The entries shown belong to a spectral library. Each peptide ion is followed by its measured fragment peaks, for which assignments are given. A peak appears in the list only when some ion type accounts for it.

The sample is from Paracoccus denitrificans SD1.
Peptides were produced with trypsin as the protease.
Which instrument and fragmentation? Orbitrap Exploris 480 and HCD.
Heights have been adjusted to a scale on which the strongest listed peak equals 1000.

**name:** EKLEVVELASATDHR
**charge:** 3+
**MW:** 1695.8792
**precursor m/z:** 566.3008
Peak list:
(159.076, 111) = int AS, (175.119, 329) = y1, (201.123, 333) = int EV-CO, (215.139, 197) = int LE-CO, (229.118, 170) = int EV
(240.134, 259) = b2-H2O, (243.134, 360) = int LE, (300.149, 118) = y5++, (312.178, 989) = y2, (342.203, 112) = int LEV
(343.665, 201) = y6++, (379.183, 162) = y7++, (528.251, 292) = y4, (668.311, 106) = y6-H2O, (680.399, 201) = b6-H2O
(686.322, 1000) = y6, (698.413, 165) = b6, (757.358, 767) = y7, (809.439, 245) = b7-H2O, (827.452, 420) = b7
(870.443, 212) = y8, (999.482, 204) = y9, (1098.555, 108) = y10
Confidence: 0.99

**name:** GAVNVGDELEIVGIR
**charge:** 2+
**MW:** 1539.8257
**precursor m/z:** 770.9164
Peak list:
(175.119, 275) = y1, (200.140, 227) = a3, (228.134, 218) = b3, (285.155, 192) = int AVN, (342.175, 229) = b4
(345.224, 159) = y3, (762.407, 180) = prec-NH3++, (928.542, 122) = y8, (1043.563, 139) = y9, (1044.567, 159) = y9 13C
(1100.592, 1000) = y10, (1199.664, 184) = y11, (1313.706, 185) = y12
Confidence: 0.99

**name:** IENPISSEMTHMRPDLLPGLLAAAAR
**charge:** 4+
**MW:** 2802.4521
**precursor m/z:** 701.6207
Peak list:
(211.144, 120) = int PI, (215.139, 727) = a2, (243.134, 720) = b2, (244.092, 133) = int EN, (325.187, 193) = int NPI
(357.176, 192) = b3, (388.230, 375) = y4, (420.258, 356) = y9++, (459.267, 725) = y5, (572.351, 409) = y6
(742.456, 240) = y8, (746.389, 152) = y21+++, (816.435, 579) = y23+++, (839.510, 729) = y9, (851.484, 141) = y16++
(854.448, 195) = y24+++, (902.003, 158) = y17++, (967.526, 253) = y18++, (982.981, 148) = b17++, (1032.049, 130) = y19++
(1060.021, 137) = b19++, (1075.565, 267) = y20++, (1119.079, 1000) = y21++, (1175.620, 155) = y22++
Confidence: 0.99

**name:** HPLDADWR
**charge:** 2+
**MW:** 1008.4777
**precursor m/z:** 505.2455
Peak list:
(70.066, 238) = Imm-P, (86.097, 108) = Imm-L/I, (110.072, 973) = Imm-H, (158.092, 47) = y1-NH3, (159.091, 44) = Imm-W
(175.119, 141) = y1, (183.149, 150) = int PL-CO, (211.144, 48) = int PL, (235.119, 347) = b2, (326.171, 37) = int PLD
(330.192, 123) = b3-H2O, (344.171, 41) = y2-NH3, (361.198, 1000) = y2, (436.716, 171) = y7++, (445.219, 27) = b4-H2O
(496.241, 318) = prec-H2O++, (512.234, 93) = int PLDAD, (631.283, 284) = b6-H2O, (649.292, 83) = b6, (662.289, 176) = y5
(775.370, 182) = y6, (872.424, 390) = y7
Confidence: 0.99

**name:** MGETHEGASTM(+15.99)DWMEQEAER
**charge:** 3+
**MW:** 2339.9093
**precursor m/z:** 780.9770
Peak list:
(175.119, 219) = y1, (230.114, 72) = int EQ-CO, (240.097, 78) = int EQ-H2O, (258.108, 100) = int EQ, (263.070, 87) = int M(+15.99)D
(304.161, 85) = y2, (375.199, 202) = y3, (492.195, 70) = b10-H2O++, (504.241, 260) = y4, (615.274, 70) = y5-NH3
(685.261, 133) = b6, (743.332, 132) = y6-H2O, (761.342, 997) = y6, (813.319, 228) = b8, (892.382, 1000) = y7
(900.349, 145) = b9, (983.384, 135) = b10-H2O, (1001.396, 91) = b10, (1078.460, 224) = y8, (1193.488, 280) = y9
(1263.464, 322) = b12
Confidence: 0.99